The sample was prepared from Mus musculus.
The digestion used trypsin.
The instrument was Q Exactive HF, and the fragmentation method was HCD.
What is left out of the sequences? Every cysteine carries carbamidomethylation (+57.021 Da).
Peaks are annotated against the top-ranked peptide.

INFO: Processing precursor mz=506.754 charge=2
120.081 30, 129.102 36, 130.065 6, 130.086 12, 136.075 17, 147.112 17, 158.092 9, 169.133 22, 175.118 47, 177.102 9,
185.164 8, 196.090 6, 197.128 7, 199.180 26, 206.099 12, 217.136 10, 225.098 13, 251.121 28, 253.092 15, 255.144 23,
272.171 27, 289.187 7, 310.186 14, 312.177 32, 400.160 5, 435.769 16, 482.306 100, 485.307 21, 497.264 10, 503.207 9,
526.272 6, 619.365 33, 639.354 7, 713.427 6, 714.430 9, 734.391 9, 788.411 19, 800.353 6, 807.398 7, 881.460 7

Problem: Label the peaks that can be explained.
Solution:
175.118	y1
272.171	y2
482.306	y4
619.365	y5
310.186	y5 2+
734.391	y6
881.460	y7
158.092	y1-NH3
255.144	y2-NH3
251.121	a2
225.098	int DH-CO
253.092	int DH
400.160	int FDH
120.081	imm F

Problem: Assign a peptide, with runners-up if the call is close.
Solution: MFDHPIPR [almost certain]

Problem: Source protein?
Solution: Ubiquitin recognition factor in ER-associated degradation protein 1 (Ufd1, P70362), residues 6 to 13.

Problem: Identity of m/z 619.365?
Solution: m/z 619.365 is labelled y5, which refers to the last 5 residues (HPIPR), charge 1+.